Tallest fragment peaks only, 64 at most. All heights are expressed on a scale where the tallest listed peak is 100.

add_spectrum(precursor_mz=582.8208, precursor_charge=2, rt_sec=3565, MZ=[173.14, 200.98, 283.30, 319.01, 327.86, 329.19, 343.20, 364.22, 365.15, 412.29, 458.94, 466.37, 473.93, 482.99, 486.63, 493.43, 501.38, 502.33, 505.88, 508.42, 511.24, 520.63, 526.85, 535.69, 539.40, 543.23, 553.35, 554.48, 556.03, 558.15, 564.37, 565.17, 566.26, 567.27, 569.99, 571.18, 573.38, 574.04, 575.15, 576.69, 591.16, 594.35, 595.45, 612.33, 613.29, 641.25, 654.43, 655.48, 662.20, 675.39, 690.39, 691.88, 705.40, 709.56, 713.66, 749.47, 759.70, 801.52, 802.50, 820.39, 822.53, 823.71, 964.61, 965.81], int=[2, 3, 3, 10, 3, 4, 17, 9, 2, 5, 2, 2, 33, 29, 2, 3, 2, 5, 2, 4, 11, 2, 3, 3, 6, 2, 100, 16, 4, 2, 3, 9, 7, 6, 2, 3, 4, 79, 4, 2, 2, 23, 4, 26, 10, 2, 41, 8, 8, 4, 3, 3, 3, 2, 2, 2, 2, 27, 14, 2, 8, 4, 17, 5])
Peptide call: SLYFTPIPAR
Confidence: 99%
Matched intensity: 78%
Bonds covered: 6 of 9
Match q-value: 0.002
Source protein: Nuclear mitotic apparatus protein 1 (NUMA1, Q14980)
Protein positions: 1772-1781
Species: Homo sapiens
Neutral mass: 1163.627 Da
Cleavage: one end was not made by the enzyme
Peak annotations:
173.14	a2
327.86	y6^2
343.20	y3
364.22	b3
365.15	b3 M+1
473.93	y8-18^2
482.99	y8^2
511.24	b4
539.40	y9^2
553.35	y5
554.48	y5 M+1
574.04	precursor-18^2
594.35	b5-18
595.45	b5-18 M+1
612.33	b5
613.29	b5 M+1
654.43	y6
655.48	y6 M+1
801.52	y7
802.50	y7 M+1
822.53	b7
823.71	b7 M+1
964.61	y8
965.81	y8 M+1

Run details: Organism(s): Homo sapiens. Protease used: trypsin. Acquisition details: instrument LTQ Orbitrap Velos, fragmentation CID. Fragments were measured at unit resolution, so match them within 0.5 m/z.